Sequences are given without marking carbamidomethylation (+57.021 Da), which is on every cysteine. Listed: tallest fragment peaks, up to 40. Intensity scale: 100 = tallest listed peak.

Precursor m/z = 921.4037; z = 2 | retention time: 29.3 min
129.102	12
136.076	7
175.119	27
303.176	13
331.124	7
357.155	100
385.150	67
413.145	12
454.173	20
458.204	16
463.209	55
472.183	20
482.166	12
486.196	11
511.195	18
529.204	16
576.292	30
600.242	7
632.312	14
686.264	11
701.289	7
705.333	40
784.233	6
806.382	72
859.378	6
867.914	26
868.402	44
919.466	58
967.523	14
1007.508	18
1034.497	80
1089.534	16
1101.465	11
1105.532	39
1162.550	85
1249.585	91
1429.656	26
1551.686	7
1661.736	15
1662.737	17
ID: [Acetyl]-MTNGFSGADLTEICQR [0.90]
Mods: acetylation on the N-terminus
Chemical formula: C75H120N22O28S2
Error: -8.4 ppm
Peak labels: 175.119: y1, 303.176: y2, 331.124: int(SGAD), 463.209: y3, 576.292: y4, 705.333: y5, 806.382: y6, 919.466: y7, 1034.497: y8, 1105.532: y9, 1162.550: y10, 1249.585: y11

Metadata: Organism(s): Homo sapiens. Sample conditions: run type: fraction series; strain: MHCC97H; material: cells; health: hepatocellular carcinoma; method: Q Exactive, data-dependent LC-MS/MS; fraction: fraction 1. Fragmentation = HCD.